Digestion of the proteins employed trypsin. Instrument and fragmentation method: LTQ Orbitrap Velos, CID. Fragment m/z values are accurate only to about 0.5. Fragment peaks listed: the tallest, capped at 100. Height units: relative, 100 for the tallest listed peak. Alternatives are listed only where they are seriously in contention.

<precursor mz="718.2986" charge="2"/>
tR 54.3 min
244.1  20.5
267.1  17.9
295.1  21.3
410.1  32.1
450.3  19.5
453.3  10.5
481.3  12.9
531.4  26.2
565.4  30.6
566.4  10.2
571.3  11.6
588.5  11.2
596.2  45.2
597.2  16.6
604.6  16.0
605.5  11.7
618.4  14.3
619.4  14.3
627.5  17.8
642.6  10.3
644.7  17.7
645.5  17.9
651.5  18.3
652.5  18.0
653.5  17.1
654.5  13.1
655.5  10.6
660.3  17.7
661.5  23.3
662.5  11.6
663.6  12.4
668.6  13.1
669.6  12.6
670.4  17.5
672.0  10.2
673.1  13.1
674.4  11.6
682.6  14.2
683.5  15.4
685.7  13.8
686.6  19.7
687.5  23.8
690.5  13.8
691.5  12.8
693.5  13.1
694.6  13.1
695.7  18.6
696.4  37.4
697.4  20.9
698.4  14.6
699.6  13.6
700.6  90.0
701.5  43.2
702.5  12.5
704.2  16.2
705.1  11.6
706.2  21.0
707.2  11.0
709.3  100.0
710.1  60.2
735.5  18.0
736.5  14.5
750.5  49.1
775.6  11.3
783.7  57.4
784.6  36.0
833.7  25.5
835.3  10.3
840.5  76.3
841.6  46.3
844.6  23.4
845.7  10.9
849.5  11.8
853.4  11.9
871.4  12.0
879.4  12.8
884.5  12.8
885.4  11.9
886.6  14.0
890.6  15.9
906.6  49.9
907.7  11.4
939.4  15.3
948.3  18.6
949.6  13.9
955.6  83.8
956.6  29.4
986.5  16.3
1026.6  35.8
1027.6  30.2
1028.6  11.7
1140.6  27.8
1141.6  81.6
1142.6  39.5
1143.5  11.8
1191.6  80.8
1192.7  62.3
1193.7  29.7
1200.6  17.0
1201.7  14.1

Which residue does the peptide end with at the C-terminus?
Arginine [R].

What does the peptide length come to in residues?
Number of residues: 12.

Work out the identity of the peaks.
y3 +FQR 450.3, y4 +D 565.4, y5 +M 696.4, y6 +S 783.7, y7 +G 840.5, y8 +D 955.6, y9 +A 1026.6, y10 +D 1141.6, b2 +FF 295.1, b3 +D 410.1, b4 +A 481.3, b5 +D 596.2, b8 +GSM 871.4, b9 +D 986.5, b8-H2O 853.4, a4 453.3, parent-H2O²⁺ 709.3, y4 M+1 566.4, b5 M+1 597.2, y5 M+1 697.4, y6 M+1 784.6, y7 M+1 841.6, y8 M+1 956.6, y10 M+1 1142.6

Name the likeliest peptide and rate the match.
FFDADGSMDFQR
How sure: confident

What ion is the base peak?
At m/z 709.3 the ion is parent-H2O²⁺, which denotes the whole peptide after loss of water.

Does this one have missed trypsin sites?
Missed cleavages: none.

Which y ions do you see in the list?
y3, y4, y5, y6, y7, y8, y9 and y10.

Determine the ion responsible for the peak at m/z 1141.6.
m/z: 1141.6 | Ion: y10 | Description: the last 10 residues (DADGSMDFQR), charge 1+